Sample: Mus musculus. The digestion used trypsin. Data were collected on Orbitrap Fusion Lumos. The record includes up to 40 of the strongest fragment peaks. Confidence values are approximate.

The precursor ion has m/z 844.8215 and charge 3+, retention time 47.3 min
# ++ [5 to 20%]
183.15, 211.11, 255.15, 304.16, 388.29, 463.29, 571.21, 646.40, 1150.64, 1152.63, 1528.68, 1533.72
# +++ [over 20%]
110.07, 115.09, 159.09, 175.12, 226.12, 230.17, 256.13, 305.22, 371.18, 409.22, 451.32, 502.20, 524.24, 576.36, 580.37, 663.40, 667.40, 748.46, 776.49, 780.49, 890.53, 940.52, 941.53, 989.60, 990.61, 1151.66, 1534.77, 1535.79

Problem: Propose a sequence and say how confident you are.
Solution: [TMTpro]-TGISLNVPAPQPLC[Carbamidomethyl]ISEK[TMTpro], 99%

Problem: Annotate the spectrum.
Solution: intact tag (305.22), internal-PLC[Carbamidomethyl] (371.18), y1 (451.32), b2 (463.29), y2 (580.37), b4 (663.40), y3 (667.40), b5 (776.49), y4 (780.49), b6 (890.53), y5 (940.52), y5 13C (941.53), b7 (989.60), b7 13C (990.61), y7 (1150.64)